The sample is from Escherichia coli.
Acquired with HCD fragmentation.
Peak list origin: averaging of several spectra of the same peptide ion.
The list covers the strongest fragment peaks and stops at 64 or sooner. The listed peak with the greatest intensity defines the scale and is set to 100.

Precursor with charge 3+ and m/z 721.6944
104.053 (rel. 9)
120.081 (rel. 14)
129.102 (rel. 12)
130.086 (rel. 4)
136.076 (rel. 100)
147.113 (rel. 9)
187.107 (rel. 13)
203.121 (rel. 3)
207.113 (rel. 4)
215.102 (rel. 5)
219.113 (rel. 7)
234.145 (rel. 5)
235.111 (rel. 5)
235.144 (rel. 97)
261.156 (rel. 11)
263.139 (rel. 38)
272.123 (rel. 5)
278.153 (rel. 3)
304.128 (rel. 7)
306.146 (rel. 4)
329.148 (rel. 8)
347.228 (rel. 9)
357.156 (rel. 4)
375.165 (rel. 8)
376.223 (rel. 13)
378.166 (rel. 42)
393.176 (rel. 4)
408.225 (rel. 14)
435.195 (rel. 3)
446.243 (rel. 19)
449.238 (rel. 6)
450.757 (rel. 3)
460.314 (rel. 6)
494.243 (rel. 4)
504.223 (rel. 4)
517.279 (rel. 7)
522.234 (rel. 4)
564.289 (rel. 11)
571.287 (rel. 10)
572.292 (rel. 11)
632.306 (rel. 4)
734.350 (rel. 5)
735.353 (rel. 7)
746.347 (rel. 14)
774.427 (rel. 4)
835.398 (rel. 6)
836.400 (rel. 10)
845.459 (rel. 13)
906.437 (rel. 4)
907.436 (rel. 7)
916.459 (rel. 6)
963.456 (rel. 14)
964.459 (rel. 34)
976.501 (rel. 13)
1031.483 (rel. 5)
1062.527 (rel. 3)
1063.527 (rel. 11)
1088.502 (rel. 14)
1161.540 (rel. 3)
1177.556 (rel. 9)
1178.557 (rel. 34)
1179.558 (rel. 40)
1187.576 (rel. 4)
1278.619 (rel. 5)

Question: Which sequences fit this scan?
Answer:
  LNQHAPLAMVGDGINDAPAMK	0.99

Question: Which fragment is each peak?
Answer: y4 = 446.243, y7 = 746.347, y11 = 1088.502, b9 = 976.501, b8 = 845.459, y1-H2O = 129.102, b5 = 564.289, imm(M) = 104.053, y1 = 147.113, y5 = 517.279, y9 = 916.459, y10 = 1031.483, y6 = 632.306, b7 = 774.427, y1-NH3 = 130.086, y12 = 1187.576, y2 = 278.153